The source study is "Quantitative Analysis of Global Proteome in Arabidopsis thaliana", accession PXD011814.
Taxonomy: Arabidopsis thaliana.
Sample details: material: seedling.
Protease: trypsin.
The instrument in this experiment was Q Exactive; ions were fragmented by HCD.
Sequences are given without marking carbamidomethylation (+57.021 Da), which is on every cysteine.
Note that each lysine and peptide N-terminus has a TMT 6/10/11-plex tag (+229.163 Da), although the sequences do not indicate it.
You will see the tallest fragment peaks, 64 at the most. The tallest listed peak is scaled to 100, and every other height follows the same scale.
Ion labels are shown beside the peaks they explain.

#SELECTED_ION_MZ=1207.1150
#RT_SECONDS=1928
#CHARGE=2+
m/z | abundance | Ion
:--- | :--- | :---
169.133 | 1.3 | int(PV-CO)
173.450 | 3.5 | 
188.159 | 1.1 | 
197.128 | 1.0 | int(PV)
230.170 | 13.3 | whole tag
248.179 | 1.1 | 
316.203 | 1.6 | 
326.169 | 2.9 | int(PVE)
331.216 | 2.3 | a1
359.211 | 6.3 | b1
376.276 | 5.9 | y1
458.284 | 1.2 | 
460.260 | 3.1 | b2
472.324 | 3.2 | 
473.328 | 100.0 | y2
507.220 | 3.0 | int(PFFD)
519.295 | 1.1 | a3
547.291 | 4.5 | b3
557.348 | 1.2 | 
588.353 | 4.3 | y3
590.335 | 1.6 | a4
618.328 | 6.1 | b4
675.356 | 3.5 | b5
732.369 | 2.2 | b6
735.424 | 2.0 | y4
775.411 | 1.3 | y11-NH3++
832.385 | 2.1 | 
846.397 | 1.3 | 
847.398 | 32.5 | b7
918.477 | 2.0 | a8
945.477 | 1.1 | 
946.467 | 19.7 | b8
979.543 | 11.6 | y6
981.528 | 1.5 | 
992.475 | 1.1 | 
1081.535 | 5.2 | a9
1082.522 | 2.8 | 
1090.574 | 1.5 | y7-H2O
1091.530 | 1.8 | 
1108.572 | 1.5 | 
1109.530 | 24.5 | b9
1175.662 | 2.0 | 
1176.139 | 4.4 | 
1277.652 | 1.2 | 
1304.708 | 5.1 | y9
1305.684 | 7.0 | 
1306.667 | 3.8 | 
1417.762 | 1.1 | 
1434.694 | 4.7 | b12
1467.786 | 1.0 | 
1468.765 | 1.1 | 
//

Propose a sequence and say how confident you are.
ETSAGGDVYPVEPFFDPK
Match probability: 99%

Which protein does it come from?
Acetolactate synthase small subunit 1, chloroplastic (AHASS1, Q93YZ7), residues 280 to 297; it is shared, with other genes numbering 1.

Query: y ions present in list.
y1, y2, y3, y4, y6 and y9.